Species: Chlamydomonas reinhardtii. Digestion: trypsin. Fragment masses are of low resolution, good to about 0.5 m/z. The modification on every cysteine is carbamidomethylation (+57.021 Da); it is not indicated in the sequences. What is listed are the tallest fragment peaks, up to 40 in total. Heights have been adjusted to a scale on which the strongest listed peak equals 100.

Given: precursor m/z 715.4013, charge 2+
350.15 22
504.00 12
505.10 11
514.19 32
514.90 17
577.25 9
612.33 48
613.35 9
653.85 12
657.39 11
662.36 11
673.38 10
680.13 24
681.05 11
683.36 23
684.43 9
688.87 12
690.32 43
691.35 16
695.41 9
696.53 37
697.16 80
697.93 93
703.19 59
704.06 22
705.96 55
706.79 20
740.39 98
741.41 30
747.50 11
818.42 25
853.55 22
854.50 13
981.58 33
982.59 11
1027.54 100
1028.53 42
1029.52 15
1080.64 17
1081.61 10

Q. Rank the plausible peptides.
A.
* YWVQLGAPNLLR (prob. 99%)

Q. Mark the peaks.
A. y7 = 740.39, y5 = 612.33, b5 = 690.32, y9 = 981.58, y7 isotope = 741.41, b7 = 818.42, y6 = 683.36, y8 = 853.55, b2 = 350.15, y10 = 1080.64, b5 isotope = 691.35, b9 = 1029.52, y8 isotope = 854.50, y9 isotope = 982.59, a5 = 662.36, b6 = 747.50, y10 isotope = 1081.61, b5-NH3 = 673.38, y5 isotope = 613.35, b4 = 577.25, y6 isotope = 684.43

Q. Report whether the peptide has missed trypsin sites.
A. None.

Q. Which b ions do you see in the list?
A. b2, b4, b5, b6, b7 and b9.

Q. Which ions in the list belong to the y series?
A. y5, y6, y7, y8, y9 and y10.

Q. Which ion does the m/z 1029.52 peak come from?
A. Ion b9 is the peak at m/z 1029.52: the first 9 residues (YWVQLGAPN), charge 1+.